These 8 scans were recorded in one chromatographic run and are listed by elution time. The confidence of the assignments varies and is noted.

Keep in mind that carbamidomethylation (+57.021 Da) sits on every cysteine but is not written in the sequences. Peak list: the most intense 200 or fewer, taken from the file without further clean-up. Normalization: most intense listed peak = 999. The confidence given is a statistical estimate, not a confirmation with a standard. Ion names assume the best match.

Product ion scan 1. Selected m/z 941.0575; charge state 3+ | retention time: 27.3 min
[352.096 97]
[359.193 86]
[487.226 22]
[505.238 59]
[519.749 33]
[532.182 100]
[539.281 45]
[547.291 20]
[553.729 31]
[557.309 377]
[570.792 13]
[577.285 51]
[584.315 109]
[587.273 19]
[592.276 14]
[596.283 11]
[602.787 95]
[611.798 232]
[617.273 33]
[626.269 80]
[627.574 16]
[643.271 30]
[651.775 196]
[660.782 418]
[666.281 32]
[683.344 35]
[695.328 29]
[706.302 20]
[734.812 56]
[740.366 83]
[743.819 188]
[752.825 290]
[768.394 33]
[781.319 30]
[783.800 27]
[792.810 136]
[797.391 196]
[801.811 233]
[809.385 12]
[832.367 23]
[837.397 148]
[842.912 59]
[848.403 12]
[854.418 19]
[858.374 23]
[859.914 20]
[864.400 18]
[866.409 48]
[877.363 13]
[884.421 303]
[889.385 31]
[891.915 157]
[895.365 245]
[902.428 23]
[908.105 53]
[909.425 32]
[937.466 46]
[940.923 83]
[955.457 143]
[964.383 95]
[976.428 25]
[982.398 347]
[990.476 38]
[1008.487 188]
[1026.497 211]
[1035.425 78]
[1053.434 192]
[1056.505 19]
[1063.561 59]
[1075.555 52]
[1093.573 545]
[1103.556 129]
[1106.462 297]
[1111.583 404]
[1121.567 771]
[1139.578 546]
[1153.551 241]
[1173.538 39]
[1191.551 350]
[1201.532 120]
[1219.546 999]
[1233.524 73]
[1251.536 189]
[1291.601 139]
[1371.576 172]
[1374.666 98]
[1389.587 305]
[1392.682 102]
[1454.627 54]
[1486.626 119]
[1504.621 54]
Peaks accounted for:
557.309  y5
781.319  y7 +GS[+79.9663]
895.365  y9 +GG
982.398  y10 +S
1053.434  y11 +A
1251.536  y13 +PT
626.269  y13++
801.811  y16++ +PSS[+79.9663]
584.315  b6
768.394  b8 +PS
1106.462  b11 +S[+79.9663]GN
553.729  b11++
1219.546  b12 +I
683.344  y7-H3PO4
740.366  y8-H3PO4
797.391  y9-H3PO4
877.363  y9-H2O
884.421  y10-H3PO4
964.383  y10-H2O
955.457  y11-H3PO4
1035.425  y11-H2O
1056.505  y12-H3PO4
1153.551  y13-H3PO4
1233.524  y13-H2O
577.285  y13-H3PO4++
660.782  y14-H3PO4++
752.825  y16-H3PO4++
792.810  y16-H2O++
1008.487  b11-H3PO4
1121.567  b12-H3PO4
1201.532  b12-H2O
1191.551  a12
Best match: ATASPRPSS[+79.9663]GNIPSS[+79.9663]PTASGGGS[+79.9663]PTSPR [highly likely]
Formula: C105H176N35O50P3; Error: -0.4 ppm; Bond coverage: 10 of 27; Species: Homo sapiens; Order taken from the database: A1-R6, P7-S8, S9-N11, P13-S15, P16-T17, G22-S23, P24-R28

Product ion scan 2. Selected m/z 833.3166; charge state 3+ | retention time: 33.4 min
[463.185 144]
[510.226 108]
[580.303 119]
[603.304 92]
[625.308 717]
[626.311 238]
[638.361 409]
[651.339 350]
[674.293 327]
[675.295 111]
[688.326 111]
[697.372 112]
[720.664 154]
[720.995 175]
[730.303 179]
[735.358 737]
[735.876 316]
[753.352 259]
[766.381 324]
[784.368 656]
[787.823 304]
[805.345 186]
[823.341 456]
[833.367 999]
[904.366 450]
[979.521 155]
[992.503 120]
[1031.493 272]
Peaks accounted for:
580.303  y4
651.339  y5 +A
766.381  y6 +D
1031.493  y8 +QH
463.185  b4
730.303  y12-H3PO4++
787.823  y13-H3PO4++
823.341  y14-H3PO4++
Best match: PSYDEYADS[+79.9663]DEDQHDAYLER [highly likely]
Formula: C102H141N26O46P; Error: +2.0 ppm; Bond coverage: 5 of 19; Species: Homo sapiens; Order taken from the database: P1-D4, E5-D12, Q13-H14, Y17-R20

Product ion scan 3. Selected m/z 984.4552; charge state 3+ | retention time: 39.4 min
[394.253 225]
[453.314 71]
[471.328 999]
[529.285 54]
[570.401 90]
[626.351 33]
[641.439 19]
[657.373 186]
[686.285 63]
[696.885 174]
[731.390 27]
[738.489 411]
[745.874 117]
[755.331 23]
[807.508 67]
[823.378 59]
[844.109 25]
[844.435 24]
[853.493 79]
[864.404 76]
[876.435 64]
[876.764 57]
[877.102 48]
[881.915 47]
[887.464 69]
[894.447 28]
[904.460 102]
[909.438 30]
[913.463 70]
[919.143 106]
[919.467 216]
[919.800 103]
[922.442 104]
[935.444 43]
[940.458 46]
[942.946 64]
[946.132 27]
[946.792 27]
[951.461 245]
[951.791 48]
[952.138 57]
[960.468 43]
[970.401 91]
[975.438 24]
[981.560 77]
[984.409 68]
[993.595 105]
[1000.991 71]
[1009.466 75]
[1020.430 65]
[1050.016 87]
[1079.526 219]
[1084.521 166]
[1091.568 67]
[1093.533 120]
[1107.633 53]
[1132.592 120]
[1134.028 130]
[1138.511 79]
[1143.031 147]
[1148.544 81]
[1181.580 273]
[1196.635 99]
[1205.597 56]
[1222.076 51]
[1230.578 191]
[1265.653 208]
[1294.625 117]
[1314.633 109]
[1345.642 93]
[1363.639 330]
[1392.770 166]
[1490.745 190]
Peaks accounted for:
471.328  y4
570.401  y5 +V
641.439  y6 +A
738.489  y7 +P
1091.568  y9 +WS[+79.9663]
1205.597  y10 +N
1490.745  y13 +PST
745.874  y13++
394.253  b4
951.461  b9
1079.526  b10 +Q
1294.625  b12 +SQ
807.508  y8-H3PO4
887.464  y8-H2O
993.595  y9-H3PO4
1107.633  y10-H3PO4
1392.770  y13-H3PO4
696.885  y13-H3PO4++
1050.016  y19-H3PO4++
1230.578  y22-H3PO4++
1314.633  y24-H3PO4++
657.373  b7-H3PO4
853.493  b9-H3PO4
981.560  b10-H3PO4
1148.544  b11-H2O
1196.635  b12-H3PO4
1363.639  b13-H3PO4
881.915  b17-H3PO4++
Best match: KPPAPPS[+79.9663]PVQSQS[+79.9663]PSTNWS[+79.9663]PAVPVKK [highly likely]
Formula: C123H198N33O45P3; Error: +0.2 ppm; Bond coverage: 11 of 25; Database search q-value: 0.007; Species: Homo sapiens; Order taken from the database: K1-A4, P5-V9, S11-Q12, P14-T16, W18-S19, P23-K26

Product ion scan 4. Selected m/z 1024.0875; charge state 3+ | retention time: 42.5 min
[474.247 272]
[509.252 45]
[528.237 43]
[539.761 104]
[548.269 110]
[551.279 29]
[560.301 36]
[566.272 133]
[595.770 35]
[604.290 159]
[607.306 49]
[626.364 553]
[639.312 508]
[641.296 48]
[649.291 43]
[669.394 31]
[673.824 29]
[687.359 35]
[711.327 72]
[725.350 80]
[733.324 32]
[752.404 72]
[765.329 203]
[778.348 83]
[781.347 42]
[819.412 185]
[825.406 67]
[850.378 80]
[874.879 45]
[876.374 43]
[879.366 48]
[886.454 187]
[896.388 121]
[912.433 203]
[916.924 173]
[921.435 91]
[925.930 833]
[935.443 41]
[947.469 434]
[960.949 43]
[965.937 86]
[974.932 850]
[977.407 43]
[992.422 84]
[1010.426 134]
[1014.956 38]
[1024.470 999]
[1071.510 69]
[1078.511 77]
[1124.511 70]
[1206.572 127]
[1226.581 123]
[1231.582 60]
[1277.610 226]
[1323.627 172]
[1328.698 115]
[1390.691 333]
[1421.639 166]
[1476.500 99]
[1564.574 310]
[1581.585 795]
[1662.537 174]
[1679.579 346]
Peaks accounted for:
566.272  b5
819.412  b8 +PGV
947.469  b9 +Q
474.247  b9++
1078.511  b10 +M
539.761  b10++
1206.572  b11 +Q
1277.610  b12 +A
639.312  b12++
1390.691  b13 +I
1662.537  y15-H2O
548.269  b5-H2O
649.291  int PEDAVH
Best match: M[+15.9949]LPHAPGVQMQAIPEDAVHEDS[+79.9663]GDEDGE [highly likely]
Formula: C123H189N34O52PS2; Error: +1.2 ppm; Bond coverage: 7 of 27; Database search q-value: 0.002; Species: Homo sapiens; Order taken from the database: M1-A5, P6-V8, P14-E28

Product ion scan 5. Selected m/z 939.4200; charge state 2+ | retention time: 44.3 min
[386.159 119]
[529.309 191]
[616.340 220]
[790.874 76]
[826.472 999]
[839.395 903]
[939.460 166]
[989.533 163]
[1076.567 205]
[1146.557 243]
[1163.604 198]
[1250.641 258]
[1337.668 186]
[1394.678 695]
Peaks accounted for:
1076.567  y10
1163.604  y11 +S
1250.641  y12 +S
1337.668  y13 +S
1146.557  b12-H3PO4
Best match: RS[+79.9663]TDSSSVSGSLQQETK at M+1 [less likely]; else RSTDS[+79.9663]SSVSGSLQQETK at M+1 [less likely]; else RST[+79.9663]DSSSVSGSLQQETK at M+1 [less likely]; else RSTDSS[+79.9663]SVSGSLQQETK at M+1 [less likely]
Localization is not certain.

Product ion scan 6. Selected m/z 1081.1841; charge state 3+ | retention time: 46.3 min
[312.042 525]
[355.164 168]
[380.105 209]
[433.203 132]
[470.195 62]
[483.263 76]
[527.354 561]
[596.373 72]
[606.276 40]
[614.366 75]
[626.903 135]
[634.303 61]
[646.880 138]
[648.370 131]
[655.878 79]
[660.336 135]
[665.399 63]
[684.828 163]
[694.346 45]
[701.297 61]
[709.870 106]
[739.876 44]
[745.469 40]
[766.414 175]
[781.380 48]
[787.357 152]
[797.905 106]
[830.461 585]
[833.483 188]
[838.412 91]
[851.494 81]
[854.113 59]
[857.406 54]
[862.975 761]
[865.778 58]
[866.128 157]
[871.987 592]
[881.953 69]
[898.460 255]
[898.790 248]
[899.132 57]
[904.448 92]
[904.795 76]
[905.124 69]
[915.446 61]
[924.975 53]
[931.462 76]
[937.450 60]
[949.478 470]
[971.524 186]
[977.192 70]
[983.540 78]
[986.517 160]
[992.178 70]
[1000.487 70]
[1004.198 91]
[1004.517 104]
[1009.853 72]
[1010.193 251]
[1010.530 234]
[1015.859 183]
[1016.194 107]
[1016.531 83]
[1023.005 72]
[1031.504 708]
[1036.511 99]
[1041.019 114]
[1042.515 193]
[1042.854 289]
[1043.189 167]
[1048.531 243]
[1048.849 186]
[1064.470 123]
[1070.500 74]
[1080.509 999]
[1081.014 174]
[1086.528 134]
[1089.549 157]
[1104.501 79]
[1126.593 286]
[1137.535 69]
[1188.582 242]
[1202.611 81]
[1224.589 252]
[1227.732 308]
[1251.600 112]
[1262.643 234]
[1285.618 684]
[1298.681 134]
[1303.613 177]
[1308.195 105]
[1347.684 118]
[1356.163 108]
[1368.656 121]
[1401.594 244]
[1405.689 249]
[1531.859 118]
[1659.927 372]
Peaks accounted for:
527.354  y5
694.346  y6 +S[+79.9663]
781.380  y7 +S
949.478  y9 +PA
1401.594  y13
701.297  y13++
433.203  b4
787.357  b7 +PEQ
915.446  b8 +K
1262.643  b11 +PLH
660.336  b12++ +G
709.870  b13++ +V
766.414  b14++ +L
1659.927  b15 +K
830.461  b15++
596.373  y6-H3PO4
851.494  y9-H3PO4
931.462  y9-H2O
1303.613  y13-H3PO4
1356.163  y25-H3PO4++
871.987  b16-H3PO4++
1048.531  precursor-H3PO4+++
Best match: VAFDPEQKPLHGVLKT[+79.9663]PTSS[+79.9663]PASS[+79.9663]PLVAK [about even]; else VAFDPEQKPLHGVLKT[+79.9663]PTS[+79.9663]SPASS[+79.9663]PLVAK [less likely]; else VAFDPEQKPLHGVLKT[+79.9663]PT[+79.9663]SSPASS[+79.9663]PLVAK [less likely]
Localization is not certain.
Species: Homo sapiens

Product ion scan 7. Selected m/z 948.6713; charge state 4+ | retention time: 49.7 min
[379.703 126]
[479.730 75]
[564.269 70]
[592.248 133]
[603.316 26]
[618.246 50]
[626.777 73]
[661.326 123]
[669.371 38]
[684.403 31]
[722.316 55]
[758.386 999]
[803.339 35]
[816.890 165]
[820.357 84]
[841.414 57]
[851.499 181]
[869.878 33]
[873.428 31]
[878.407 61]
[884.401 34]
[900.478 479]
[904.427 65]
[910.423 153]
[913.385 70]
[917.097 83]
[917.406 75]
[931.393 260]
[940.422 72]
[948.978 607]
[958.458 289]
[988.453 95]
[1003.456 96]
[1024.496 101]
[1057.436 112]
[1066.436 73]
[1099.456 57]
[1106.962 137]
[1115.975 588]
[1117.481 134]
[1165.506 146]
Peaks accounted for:
564.269  y4
661.326  y5 +P
758.386  y6 +P
379.703  y6++
803.339  b8
931.393  b10 +GA
841.414  y7-H3PO4
913.385  b10-H2O
1099.456  b12-NH3
603.316  int PSAAYL
Best match: GQPGNAYDGAGQPSAAYLSM[+15.9949]SQGAVANANST[+79.9663]PPPYER at M+1 [about even]; else GQPGNAYDGAGQPSAAYLSM[+15.9949]SQGAVANANS[+79.9663]TPPPYER at M+1 [less likely]
Localization is not certain.

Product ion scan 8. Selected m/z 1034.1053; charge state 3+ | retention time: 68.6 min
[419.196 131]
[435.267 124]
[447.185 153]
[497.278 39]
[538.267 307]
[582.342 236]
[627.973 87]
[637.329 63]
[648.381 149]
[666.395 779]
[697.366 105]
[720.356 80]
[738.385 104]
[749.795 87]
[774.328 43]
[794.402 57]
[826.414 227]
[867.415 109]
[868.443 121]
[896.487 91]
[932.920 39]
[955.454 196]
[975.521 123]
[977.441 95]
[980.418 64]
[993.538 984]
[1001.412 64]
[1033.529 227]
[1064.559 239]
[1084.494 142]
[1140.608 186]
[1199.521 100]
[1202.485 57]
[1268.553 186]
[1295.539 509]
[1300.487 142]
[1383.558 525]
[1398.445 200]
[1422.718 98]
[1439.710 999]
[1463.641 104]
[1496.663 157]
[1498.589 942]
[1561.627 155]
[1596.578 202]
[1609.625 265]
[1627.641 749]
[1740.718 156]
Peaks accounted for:
538.267  y4
637.329  y5 +V
738.385  y6 +T
867.415  y7 +E
1383.558  y24++
977.441  b9
720.356  y6-H2O
1295.539  y11-H3PO4
Best match: YGLLANTEDPTEMASLDS[+79.9663]DEETVFESR at M+1 [more likely than not]

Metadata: Species: Homo sapiens. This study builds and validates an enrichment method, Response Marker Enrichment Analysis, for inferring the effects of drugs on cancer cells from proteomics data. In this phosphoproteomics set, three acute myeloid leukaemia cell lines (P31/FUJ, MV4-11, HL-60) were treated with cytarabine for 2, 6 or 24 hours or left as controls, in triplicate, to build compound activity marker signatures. Conditions of this sample: strain: P31/FUJ; material: acute myeloid leukaemia cell line cells; health: acute myeloid leukaemia; extract: phosphopeptide enrichment (TiO2). Proteins were subjected to digestion with trypsin. Note that the instrument was Q Exactive.